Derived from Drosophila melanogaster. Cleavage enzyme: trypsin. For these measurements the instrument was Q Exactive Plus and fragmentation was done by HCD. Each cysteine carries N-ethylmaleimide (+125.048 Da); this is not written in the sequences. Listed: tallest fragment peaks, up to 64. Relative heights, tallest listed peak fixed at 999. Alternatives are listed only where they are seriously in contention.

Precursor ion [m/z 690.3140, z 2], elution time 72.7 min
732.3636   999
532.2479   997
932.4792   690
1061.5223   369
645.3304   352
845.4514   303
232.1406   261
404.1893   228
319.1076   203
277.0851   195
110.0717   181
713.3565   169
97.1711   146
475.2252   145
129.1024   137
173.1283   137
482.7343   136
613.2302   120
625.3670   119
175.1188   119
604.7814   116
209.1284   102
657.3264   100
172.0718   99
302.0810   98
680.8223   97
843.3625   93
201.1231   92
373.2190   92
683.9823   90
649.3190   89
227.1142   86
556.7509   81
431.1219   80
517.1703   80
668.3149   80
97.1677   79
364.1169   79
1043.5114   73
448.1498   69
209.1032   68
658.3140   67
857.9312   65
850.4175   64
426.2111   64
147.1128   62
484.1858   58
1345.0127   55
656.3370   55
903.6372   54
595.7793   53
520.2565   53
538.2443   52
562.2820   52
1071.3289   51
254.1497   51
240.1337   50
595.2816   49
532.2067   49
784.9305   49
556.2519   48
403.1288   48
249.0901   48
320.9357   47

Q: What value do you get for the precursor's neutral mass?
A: (m/z − 1.00728) × 2 = 1378.613 Da.

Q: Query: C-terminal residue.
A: R (arginine).

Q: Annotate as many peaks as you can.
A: 175.1188 = y1, 232.1406 = y2, 404.1893 = y4, 475.2252 = y5, 532.2479 = y6, 645.3304 = y7, 732.3636 = y8, 845.4514 = y9, 932.4792 = y10, 1061.5223 = y11, 604.7814 = y12++, 172.0718 = b2, 319.1076 = b3, 448.1498 = b4, 1043.5114 = y11-H2O, 595.7793 = y12-H2O++, 302.0810 = b3-NH3, 431.1219 = b4-NH3, 517.1703 = b5-H2O, 658.3140 = p-CH4SO++, 173.1283 = internal-SL-CO, 201.1231 = internal-SL, 249.0901 = internal-M(ox)E-CO, 277.0851 = internal-M(ox)E, 364.1169 = internal-M(ox)ES

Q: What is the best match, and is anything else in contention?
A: GNM(ox)ESLSIGAGDGR 99%

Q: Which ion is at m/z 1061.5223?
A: The peak at m/z 1061.5223 is y11: the last 11 residues (ESLSIGAGDGR), charge 1+.

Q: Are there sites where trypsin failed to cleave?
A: No.

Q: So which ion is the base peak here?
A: m/z 732.3636 represents y8, namely the last 8 residues (SIGAGDGR), charge 1+.

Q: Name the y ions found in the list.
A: y1, y2, y4, y5, y6, y7, y8, y9, y10, y11 and y12.